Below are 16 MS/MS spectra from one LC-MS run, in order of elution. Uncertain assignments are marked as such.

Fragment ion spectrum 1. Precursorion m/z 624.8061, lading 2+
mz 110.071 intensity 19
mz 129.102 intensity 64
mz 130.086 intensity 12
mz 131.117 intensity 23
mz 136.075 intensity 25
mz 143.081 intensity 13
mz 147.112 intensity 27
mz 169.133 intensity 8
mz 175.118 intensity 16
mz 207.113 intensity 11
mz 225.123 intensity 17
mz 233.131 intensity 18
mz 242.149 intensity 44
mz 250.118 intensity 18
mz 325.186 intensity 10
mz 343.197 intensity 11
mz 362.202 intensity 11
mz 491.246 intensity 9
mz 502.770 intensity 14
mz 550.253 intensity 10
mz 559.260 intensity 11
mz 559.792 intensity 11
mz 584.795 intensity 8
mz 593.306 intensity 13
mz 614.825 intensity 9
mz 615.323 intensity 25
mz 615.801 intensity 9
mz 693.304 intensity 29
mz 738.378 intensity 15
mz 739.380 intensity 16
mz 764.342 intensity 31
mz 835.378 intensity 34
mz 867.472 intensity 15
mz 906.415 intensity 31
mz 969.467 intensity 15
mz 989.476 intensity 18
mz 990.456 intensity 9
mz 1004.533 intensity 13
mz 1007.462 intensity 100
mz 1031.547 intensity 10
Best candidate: IQTAAASDENTK
Probability: 0.99
Bond coverage: 8 of 11; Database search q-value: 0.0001
Ions assigned:
* 1007.462 = y10
* 129.102 = y1-18
* 242.149 = b2
* 835.378 = y8
* 906.415 = y9
* 764.342 = y7
* 693.304 = y6
* 147.112 = y1
* 225.123 = b2-17
* 143.081 = int. AA
* 130.086 = y1-17
* 559.260 = y11-18^2+
* 362.202 = y3
* 343.197 = b3
* 325.186 = b3-18
* 491.246 = y4
* 615.801 = precursor-18^2+

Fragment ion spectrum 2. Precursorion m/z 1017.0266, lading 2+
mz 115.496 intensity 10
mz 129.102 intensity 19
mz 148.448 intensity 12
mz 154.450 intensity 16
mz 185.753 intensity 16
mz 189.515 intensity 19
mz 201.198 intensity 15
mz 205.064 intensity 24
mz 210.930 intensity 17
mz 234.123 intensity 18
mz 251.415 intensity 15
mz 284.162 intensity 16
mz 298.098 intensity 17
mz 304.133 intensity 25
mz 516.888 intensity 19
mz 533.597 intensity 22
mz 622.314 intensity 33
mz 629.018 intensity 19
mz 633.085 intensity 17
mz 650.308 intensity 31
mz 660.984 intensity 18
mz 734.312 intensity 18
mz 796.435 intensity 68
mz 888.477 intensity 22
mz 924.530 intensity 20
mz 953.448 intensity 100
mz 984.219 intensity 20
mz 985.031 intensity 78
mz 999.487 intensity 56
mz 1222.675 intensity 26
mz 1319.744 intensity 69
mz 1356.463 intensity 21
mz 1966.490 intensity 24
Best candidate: GM[+15.9949]VLC[+57.0215]HPGQIKPYKNFK
Probability: 0.90
Bond coverage: 5 of 16; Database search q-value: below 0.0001
Ions assigned:
* 985.031 = precursor-64^2+
* 1319.744 = y11
* 796.435 = y6
* 650.308 = b6-64
* 304.133 = b3
* 205.064 = b2
* 924.530 = y7
* 129.102 = y1-18

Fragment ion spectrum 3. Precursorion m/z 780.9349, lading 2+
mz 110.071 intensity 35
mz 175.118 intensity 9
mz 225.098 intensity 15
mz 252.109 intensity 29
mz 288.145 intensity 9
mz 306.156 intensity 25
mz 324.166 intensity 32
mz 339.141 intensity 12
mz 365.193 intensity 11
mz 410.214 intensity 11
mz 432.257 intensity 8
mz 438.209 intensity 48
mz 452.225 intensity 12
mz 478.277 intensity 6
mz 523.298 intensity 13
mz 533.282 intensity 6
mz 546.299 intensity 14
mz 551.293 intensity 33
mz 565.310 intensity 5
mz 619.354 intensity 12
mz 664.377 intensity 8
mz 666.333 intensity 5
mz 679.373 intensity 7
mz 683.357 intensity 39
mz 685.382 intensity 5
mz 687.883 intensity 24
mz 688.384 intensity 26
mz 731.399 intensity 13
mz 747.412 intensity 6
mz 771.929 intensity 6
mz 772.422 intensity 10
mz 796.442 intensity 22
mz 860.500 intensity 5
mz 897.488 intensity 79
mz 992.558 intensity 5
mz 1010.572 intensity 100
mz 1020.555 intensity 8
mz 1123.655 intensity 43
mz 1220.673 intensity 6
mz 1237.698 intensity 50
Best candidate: VSHNIITLHNGVTR
Probability: 0.99
Bond coverage: 11 of 13; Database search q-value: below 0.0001
Ions assigned:
* 1010.572 = y9
* 897.488 = y8
* 1237.698 = y11
* 438.209 = b4
* 1123.655 = y10
* 683.357 = y6
* 110.071 = imm H
* 551.293 = b5
* 324.166 = b3
* 252.109 = int. HN
* 688.384 = y12^2+ isotope
* 306.156 = b3-18
* 687.883 = y12^2+
* 796.442 = y7
* 225.098 = int. SH
* 546.299 = y5
* 731.399 = y13^2+
* 523.298 = a5
* 339.141 = int. SHN
* 619.354 = y11^2+
* 452.225 = int. SHNI
* 410.214 = a4
* 365.193 = int. HNI
* 772.422 = precursor-17^2+
* 175.118 = y1
* 432.257 = y4
* 664.377 = b6
* 679.373 = y12-17^2+
* 1220.673 = y11-17
* 747.412 = b7-18
* 478.277 = int. HNII
* 771.929 = precursor-18^2+
* 533.282 = b5-18
* 666.333 = y6-17
* 992.558 = y9-18
* 565.310 = b10^2+
* 860.500 = b8-18

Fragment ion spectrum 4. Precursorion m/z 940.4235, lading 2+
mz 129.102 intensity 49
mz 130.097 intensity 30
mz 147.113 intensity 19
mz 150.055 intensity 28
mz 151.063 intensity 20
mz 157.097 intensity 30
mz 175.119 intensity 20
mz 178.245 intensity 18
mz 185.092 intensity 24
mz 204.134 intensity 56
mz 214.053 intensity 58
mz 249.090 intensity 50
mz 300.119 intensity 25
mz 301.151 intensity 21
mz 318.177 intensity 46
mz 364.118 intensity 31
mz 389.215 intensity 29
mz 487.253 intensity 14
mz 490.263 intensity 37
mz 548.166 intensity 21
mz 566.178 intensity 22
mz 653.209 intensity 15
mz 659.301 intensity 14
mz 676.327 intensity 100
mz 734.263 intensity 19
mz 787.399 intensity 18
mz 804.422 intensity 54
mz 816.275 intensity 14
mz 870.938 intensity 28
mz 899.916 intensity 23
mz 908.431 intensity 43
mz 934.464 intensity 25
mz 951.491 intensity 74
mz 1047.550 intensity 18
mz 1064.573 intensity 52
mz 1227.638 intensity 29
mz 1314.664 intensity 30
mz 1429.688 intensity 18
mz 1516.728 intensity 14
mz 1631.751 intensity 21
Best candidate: TM[+15.9949]DSDSYLFKGETANGK
Probability: 0.99
Bond coverage: 14 of 16; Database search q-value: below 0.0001
Ions assigned:
* 676.327 = y7
* 951.491 = y9
* 204.134 = y2
* 804.422 = y8
* 1064.573 = y10
* 249.090 = b2
* 129.102 = y1-18
* 318.177 = y3
* 490.263 = y5
* 364.118 = b3
* 1314.664 = y12
* 389.215 = y4
* 1227.638 = y11
* 934.464 = y9-17
* 300.119 = b3-64
* 185.092 = b2-64
* 566.178 = b5
* 548.166 = b5-18
* 301.151 = y3-17
* 1631.751 = y15
* 147.113 = y1
* 1047.550 = y10-17
* 787.399 = y8-17
* 1429.688 = y13
* 653.209 = b6
* 659.301 = y7-17
* 1516.728 = y14
* 816.275 = b7

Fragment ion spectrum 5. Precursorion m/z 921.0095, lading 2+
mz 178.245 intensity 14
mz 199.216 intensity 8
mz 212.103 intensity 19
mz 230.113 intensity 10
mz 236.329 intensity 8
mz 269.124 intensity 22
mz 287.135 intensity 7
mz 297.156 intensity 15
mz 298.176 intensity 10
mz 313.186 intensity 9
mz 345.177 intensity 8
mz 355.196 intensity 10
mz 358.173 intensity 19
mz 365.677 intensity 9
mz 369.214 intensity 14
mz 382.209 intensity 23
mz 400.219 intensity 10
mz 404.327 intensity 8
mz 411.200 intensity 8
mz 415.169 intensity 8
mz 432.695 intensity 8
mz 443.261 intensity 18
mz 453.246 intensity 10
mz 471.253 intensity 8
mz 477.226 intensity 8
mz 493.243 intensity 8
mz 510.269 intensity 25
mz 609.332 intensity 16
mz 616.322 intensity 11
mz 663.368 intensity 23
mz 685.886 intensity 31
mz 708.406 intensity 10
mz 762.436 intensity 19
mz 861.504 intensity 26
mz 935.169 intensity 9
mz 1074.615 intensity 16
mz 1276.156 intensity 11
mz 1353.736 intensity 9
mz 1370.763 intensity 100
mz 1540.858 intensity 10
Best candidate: ASAAGLPAQNVVVSEKATK
Probability: 0.90
Bond coverage: 8 of 18; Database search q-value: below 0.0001
Ions assigned:
* 1370.763 = y13
* 685.886 = y13^2+
* 861.504 = y8
* 510.269 = int. PAQNV
* 663.368 = y6
* 212.103 = b3-18
* 358.173 = b5
* 762.436 = y7
* 443.261 = a6
* 1074.615 = y10
* 609.332 = int. PAQNVV
* 297.156 = int. PAQ
* 230.113 = b3
* 1540.858 = y15
* 453.246 = b6-18
* 1353.736 = y13-17
* 313.186 = int. NVV
* 411.200 = int. PAQN
* 345.177 = int. SEK
* 471.253 = b6
* 287.135 = int. SAAG

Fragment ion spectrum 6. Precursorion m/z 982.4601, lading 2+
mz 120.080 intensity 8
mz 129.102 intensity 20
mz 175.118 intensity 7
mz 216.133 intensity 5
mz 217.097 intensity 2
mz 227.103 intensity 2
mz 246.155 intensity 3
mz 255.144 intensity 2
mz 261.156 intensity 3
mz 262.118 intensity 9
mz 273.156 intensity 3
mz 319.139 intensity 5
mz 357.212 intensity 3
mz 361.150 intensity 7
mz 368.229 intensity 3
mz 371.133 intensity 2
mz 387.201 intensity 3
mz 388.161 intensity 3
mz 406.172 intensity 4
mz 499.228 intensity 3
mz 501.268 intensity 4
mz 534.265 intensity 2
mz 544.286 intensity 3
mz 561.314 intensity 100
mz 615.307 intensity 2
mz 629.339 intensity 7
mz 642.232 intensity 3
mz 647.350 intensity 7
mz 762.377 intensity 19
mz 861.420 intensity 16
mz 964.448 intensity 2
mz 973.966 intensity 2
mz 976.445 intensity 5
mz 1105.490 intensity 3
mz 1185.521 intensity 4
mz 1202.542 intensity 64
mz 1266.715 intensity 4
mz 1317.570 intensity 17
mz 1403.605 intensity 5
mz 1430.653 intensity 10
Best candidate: FNGSKLDPEDANDPAFAR
Probability: 0.99
Bond coverage: 12 of 17; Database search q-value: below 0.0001
Ions assigned:
* 561.314 = y5
* 1202.542 = y11
* 762.377 = b7
* 1317.570 = y12
* 861.420 = y8
* 1430.653 = y13
* 262.118 = b2
* 120.080 = imm F
* 175.118 = y1
* 647.350 = b6
* 629.339 = b6-18
* 216.133 = int. SK
* 1403.605 = b13
* 319.139 = b3
* 976.445 = y9
* 1185.521 = y11-17
* 406.172 = b4
* 387.201 = int. NGSK
* 642.232 = int. PEDAND
* 246.155 = y2
* 357.212 = int. KLD
* 544.286 = y5-17
* 388.161 = b4-18
* 1105.490 = y10
* 273.156 = int. GSK
* 255.144 = int. GSK-18
* 227.103 = int. PE
* 534.265 = b5

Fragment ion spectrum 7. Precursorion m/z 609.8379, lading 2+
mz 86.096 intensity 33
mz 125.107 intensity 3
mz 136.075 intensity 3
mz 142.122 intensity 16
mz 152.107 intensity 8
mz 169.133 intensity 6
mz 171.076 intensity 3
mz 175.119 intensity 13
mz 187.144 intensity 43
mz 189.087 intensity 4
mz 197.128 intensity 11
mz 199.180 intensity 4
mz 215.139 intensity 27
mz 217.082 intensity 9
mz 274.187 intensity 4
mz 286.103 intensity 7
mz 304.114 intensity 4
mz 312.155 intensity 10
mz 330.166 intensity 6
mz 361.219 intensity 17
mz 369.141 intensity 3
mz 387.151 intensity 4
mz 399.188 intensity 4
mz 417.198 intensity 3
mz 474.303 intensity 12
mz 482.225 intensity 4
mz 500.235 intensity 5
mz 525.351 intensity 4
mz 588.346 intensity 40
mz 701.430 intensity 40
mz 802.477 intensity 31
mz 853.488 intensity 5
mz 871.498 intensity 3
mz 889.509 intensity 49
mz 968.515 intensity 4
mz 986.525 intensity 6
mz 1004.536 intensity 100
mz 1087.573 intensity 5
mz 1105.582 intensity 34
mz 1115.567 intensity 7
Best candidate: LTDSTLNLSVR
Probability: 0.99
Bond coverage: 10 of 10; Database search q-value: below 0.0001
Ions assigned:
* 1004.536 = y9
* 889.509 = y8
* 187.144 = a2
* 588.346 = y5
* 701.430 = y6
* 1105.582 = y10
* 86.096 = imm L/I
* 802.477 = y7
* 215.139 = b2
* 361.219 = y3
* 175.119 = y1
* 474.303 = y4
* 197.128 = b2-18
* 312.155 = b3-18
* 217.082 = int. TD
* 286.103 = int. TDS-18
* 986.525 = y9-18
* 330.166 = b3
* 500.235 = b5-18
* 1087.573 = y10-18
* 304.114 = int. TDS
* 399.188 = b4-18
* 189.087 = int. ST
* 274.187 = y2
* 417.198 = b4
* 171.076 = int. ST-18
* 871.498 = y8-18

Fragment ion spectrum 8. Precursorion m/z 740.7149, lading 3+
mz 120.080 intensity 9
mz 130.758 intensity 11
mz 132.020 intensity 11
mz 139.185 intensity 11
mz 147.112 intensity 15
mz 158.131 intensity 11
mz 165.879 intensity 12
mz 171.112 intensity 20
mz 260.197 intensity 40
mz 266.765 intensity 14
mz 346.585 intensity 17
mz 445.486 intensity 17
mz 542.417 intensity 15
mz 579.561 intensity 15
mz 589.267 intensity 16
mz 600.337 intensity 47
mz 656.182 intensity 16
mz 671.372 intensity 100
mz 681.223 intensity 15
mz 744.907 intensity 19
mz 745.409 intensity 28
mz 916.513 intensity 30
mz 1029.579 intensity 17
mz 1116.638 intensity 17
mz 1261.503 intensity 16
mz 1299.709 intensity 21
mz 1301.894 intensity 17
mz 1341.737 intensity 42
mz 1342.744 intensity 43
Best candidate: IGNGNEFFPGASISTKPQDLK
Probability: 0.90
Bond coverage: 9 of 20; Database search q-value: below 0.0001
Ions assigned:
* 671.372 = y13^2+
* 600.337 = y5
* 1342.744 = y13 isotope
* 1341.737 = y13
* 260.197 = y2
* 916.513 = y8
* 745.409 = y14^2+ isotope
* 171.112 = b2
* 744.907 = y14^2+
* 1029.579 = y9
* 1116.638 = y10
* 147.112 = y1
* 120.080 = imm F

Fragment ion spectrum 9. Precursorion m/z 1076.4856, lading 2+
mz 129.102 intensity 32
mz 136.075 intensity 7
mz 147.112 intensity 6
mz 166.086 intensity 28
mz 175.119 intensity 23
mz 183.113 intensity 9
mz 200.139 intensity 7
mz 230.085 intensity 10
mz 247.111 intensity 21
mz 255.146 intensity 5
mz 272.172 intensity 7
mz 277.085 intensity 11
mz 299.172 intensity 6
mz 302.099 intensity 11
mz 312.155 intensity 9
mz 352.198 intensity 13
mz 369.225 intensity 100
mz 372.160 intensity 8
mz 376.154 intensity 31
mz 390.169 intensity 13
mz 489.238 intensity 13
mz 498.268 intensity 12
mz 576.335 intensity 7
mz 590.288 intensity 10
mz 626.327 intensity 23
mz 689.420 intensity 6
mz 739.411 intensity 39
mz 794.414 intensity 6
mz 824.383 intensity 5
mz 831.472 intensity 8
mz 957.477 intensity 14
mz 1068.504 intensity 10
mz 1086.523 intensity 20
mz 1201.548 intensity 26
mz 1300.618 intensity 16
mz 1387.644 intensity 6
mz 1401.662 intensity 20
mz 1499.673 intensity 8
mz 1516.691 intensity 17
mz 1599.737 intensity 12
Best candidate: DGETKDFFLM[+15.9949]QYAGSNANK
Probability: 0.60
Other candidates: anything else - 0.40
Ions assigned:
* 129.102 = y1-18
* 302.099 = b3
* 590.288 = y6
* 136.075 = imm Y
* 147.112 = y1
* 824.383 = y8

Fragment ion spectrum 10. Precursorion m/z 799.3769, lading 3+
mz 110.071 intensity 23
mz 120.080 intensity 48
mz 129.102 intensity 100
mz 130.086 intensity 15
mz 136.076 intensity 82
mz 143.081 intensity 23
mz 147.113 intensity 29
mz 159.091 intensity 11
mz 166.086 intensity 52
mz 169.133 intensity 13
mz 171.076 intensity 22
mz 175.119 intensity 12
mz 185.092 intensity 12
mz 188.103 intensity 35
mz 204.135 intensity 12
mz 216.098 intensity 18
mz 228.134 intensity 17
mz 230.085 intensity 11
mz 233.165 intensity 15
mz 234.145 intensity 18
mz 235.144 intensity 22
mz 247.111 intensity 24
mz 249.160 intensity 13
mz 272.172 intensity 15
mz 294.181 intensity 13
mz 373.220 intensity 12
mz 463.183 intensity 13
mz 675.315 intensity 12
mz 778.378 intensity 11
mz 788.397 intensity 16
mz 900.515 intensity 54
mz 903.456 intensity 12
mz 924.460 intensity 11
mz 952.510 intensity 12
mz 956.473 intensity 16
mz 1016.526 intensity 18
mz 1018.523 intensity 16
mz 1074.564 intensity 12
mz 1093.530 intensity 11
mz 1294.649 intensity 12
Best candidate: ERIEM[+15.9949]LIDKGSFEEYDMFK
Probability: 0.90
Bond coverage: 4 of 18; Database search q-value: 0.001
Ions assigned:
* 129.102 = y1-18
* 136.076 = imm Y
* 120.080 = imm F
* 147.113 = y1
* 788.397 = b6
* 130.086 = y1-17
* 294.181 = y2
* 952.510 = b8-64
* 675.315 = b5

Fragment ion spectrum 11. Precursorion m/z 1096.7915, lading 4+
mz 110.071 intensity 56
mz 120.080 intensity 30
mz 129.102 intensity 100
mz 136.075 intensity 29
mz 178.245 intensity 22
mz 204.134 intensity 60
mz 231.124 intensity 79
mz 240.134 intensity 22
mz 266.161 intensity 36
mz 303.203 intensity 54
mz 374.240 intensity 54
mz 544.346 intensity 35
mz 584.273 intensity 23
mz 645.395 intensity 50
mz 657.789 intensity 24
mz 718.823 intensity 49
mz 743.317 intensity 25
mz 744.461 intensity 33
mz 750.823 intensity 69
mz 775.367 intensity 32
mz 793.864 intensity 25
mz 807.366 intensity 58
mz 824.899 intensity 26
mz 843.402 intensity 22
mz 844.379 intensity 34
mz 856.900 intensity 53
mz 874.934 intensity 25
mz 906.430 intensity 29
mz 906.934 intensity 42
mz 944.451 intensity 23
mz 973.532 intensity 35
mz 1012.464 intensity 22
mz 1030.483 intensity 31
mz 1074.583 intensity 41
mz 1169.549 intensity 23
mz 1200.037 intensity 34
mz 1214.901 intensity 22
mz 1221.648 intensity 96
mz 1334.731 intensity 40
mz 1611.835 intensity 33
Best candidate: KHC[+57.0215]GVFDVSHM[+15.9949]GEIVVSGNEAEKFVNYIFTNDVTGLAVGK
Probability: 0.99
Bond coverage: 21 of 39; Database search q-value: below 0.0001
Ions assigned:
* 129.102 = y1-18
* 1221.648 = y12
* 750.823 = b13^2+
* 204.134 = y2
* 807.366 = b14^2+
* 110.071 = imm H
* 374.240 = y4
* 303.203 = y3
* 856.900 = b15^2+
* 645.395 = y7
* 906.934 = b16^2+ isotope
* 1074.583 = y11
* 1334.731 = y13
* 266.161 = b2
* 544.346 = y6
* 973.532 = y10
* 1200.037 = b22^2+
* 844.379 = b7
* 1611.835 = y15
* 744.461 = y8
* 1030.483 = b9
* 120.080 = imm F
* 906.430 = b16^2+
* 136.075 = imm Y
* 657.789 = b11^2+
* 584.273 = b10^2+
* 1012.464 = b9-18

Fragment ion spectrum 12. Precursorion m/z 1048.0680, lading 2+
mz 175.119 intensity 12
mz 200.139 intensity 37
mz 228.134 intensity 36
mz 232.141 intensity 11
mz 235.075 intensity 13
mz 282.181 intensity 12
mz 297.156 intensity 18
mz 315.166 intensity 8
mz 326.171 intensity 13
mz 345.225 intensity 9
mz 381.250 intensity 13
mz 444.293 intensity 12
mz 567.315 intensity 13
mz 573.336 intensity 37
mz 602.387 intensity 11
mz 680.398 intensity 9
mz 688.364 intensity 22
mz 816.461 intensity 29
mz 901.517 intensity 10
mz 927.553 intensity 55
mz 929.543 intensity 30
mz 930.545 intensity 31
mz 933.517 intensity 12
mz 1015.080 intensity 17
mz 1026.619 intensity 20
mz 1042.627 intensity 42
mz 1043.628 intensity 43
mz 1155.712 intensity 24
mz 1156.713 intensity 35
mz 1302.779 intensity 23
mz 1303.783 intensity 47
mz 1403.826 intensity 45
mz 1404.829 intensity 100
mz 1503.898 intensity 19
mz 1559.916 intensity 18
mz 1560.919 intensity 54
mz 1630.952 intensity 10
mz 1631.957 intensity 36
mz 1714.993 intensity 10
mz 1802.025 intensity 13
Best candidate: TAENSDAPLAVVPLDIQLTK
Probability: 0.60
Other candidates: anything else - 0.40
Ions assigned:
* 927.553 = y8
* 1026.619 = y9
* 602.387 = y5
Further peaks fit a co-eluting peptide: NLSM[+15.9949]AGVTFIIIKDEVLGR (2+, m/z 1046.58): y1 175.119, b2 228.134, y2 232.141, b3 315.166, y3 345.225, y4 444.293, y5 573.336, y6 688.364, y7 816.461, y8 929.543, y9 1042.627, y10 1155.712, y11 1302.779, y12 1403.826, y14 1559.916, y15 1630.952

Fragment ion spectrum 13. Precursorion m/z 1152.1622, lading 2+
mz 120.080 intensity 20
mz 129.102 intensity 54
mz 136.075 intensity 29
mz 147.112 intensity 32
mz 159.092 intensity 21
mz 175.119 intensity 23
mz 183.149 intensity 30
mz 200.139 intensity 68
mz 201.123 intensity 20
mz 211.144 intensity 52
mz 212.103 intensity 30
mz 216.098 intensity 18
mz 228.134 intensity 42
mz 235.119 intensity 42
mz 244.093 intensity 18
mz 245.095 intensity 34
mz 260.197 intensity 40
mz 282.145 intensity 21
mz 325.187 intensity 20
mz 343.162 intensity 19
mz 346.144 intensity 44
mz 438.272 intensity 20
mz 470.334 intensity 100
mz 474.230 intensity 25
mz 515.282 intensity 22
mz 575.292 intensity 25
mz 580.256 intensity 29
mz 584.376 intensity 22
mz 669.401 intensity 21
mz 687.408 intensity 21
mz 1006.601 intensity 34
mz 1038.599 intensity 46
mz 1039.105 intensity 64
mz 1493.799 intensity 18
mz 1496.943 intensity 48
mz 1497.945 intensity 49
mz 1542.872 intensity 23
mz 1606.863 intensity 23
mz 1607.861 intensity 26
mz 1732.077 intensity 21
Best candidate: NIPM[+15.9949]TPHPIYLTVILNPLIK
Probability: 0.90
Bond coverage: 8 of 19; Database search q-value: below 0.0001
Ions assigned:
* 470.334 = y4
* 200.139 = a2
* 1039.105 = y18^2+ isotope
* 129.102 = y1-18
* 1497.945 = y13 isotope
* 1496.943 = y13
* 1038.599 = y18^2+
* 346.144 = int. PM[+15.9949]T
* 228.134 = b2
* 260.197 = y2
* 1006.601 = y18-64^2+
* 147.112 = y1
* 580.256 = int. PM[+15.9949]TPH
* 136.075 = imm Y
* 1607.861 = b14 isotope
* 1606.863 = b14
* 1542.872 = b14-64
* 584.376 = y5
* 687.408 = int. PIYLTV
* 325.187 = b3
* 438.272 = int. ILNP

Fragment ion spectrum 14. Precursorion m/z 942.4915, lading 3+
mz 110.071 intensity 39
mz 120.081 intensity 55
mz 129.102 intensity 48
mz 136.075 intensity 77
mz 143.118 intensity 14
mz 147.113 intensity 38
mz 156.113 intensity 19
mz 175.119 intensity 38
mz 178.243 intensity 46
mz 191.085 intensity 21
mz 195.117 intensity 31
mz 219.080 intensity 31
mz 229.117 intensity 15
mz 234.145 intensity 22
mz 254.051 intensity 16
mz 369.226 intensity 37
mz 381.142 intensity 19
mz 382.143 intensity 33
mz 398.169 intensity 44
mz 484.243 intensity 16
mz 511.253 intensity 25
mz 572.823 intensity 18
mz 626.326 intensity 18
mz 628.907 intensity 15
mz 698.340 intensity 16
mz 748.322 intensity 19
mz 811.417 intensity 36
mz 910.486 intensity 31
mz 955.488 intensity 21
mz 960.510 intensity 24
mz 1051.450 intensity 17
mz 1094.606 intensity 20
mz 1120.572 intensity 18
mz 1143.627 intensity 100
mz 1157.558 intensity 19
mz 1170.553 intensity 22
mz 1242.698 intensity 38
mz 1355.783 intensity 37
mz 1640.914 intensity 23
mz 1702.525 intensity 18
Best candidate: M[+15.9949]AYTAGLSFNLGDIIVPEEKVDIVSK
Probability: 0.90
Bond coverage: 8 of 25; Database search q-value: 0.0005
Ions assigned:
* 1143.627 = y10
* 136.075 = imm Y
* 120.081 = imm F
* 129.102 = y1-18
* 1242.698 = y11
* 147.113 = y1
* 1355.783 = y12
* 382.143 = b3
* 219.080 = b2
* 1640.914 = y15
* 234.145 = y2
* 191.085 = a2
* 698.340 = int. PEEKVD
* 484.243 = int. PEEK

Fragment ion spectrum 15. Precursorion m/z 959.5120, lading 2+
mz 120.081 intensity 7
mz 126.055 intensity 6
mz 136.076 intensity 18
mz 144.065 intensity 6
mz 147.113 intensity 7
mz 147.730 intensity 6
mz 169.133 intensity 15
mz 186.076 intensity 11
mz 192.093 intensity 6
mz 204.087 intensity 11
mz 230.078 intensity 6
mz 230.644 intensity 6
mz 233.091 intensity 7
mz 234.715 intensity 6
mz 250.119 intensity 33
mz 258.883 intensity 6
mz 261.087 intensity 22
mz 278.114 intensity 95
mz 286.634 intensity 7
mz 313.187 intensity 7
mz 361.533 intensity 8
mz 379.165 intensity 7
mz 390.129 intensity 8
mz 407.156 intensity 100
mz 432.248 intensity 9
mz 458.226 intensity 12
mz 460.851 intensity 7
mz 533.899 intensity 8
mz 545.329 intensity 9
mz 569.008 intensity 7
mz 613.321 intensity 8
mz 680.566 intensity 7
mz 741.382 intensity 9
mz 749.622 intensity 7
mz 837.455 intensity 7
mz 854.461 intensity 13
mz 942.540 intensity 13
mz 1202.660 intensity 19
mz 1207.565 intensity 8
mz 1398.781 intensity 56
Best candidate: NYELPLSLTDQIIAEAK
Probability: 0.60
Other candidates: NYELPISLTDQIIAEAK - 0.25
These differ only by I and L, which have the same mass.
Ions assigned, assuming the first:
* 407.156 = b3
* 278.114 = b2
* 1398.781 = y13
* 250.119 = a2
* 261.087 = b2-17
* 136.076 = imm Y
* 458.226 = int. LTDQ
* 390.129 = b3-17
* 379.165 = a3
* 147.113 = y1

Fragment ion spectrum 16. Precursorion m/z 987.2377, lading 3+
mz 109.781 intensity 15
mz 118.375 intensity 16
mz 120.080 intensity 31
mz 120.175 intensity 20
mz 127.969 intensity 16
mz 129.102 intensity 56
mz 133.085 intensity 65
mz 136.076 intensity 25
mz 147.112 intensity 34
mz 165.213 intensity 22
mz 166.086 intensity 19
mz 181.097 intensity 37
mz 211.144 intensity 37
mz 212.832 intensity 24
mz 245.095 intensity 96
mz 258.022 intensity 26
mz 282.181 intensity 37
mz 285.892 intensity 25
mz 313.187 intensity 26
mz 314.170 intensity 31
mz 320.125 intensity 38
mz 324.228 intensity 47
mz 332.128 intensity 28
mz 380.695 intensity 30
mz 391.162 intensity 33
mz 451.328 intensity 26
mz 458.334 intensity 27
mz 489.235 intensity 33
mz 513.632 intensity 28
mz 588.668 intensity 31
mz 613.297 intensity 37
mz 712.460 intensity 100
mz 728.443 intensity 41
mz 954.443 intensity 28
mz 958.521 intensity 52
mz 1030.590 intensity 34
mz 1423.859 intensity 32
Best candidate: M[+15.9949]PSPAIIAQALAEVKPALM[+15.9949]IAVPLIIEK
Probability: 0.60
Other candidates: anything else - 0.40
Ions assigned:
* 712.460 = y6
* 245.095 = b2
* 129.102 = y1-18
* 324.228 = int. PLI
* 613.297 = b6
* 282.181 = int. PAI
* 181.097 = b2-64
* 147.112 = y1
* 1423.859 = y13
* 314.170 = int. LAE
* 332.128 = b3
* 313.187 = int. IAQ

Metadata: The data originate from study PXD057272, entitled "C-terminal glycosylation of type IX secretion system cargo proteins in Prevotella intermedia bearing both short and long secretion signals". The sample material stems from Prevotella intermedia ATCC 25611 = DSM 20706. The sample: strain: ATCC 25611; medium: brain-heart infusion and tryptic soy broth with hemin, vitamin K and cysteine; time: 24 h growth. Peptides were produced with trypsin as the protease. Instrument used: Orbitrap Fusion Lumos.